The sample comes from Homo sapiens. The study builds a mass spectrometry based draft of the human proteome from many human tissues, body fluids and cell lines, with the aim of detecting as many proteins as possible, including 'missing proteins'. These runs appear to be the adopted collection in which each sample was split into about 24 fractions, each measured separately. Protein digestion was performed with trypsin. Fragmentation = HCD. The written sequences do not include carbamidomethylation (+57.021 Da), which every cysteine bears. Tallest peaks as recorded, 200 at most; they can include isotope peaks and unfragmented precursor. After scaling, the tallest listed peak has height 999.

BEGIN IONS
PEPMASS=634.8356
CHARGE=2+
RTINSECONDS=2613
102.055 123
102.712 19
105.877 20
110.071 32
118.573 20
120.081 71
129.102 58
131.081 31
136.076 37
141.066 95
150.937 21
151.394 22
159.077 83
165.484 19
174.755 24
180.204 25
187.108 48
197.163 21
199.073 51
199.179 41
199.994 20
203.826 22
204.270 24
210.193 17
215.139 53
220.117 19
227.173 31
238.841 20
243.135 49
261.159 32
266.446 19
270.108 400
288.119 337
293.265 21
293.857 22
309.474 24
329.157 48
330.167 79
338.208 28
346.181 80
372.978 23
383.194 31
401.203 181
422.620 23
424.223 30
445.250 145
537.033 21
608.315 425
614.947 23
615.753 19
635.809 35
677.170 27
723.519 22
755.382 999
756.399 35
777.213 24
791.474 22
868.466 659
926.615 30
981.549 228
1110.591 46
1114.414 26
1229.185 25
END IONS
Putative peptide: ASELLFYVNGR 99%
Calculated monoisotopic mass: 1267.6561 Da
Share of listed intensity explained: 82%
Stretches of unproven order: A1-S2, N9-R11
Peaks accounted for: imm E = 102.055; imm F = 120.081; a2 = 131.081; imm Y = 136.076; b2-H2O = 141.066; b2 = 159.077; internal LL-CO = 199.179; internal EL-CO = 215.139; internal LL = 227.173; internal EL = 243.135; internal LF = 261.159; b3-H2O = 270.108; b3 = 288.119; y3-NH3 = 329.157; internal SEL = 330.167; y3 = 346.181; b4-H2O = 383.194; b4 = 401.203; internal LFY = 424.223; y4 = 445.250; y5 = 608.315; y6 = 755.382; y7 = 868.466; y8 = 981.549; y9 = 1110.591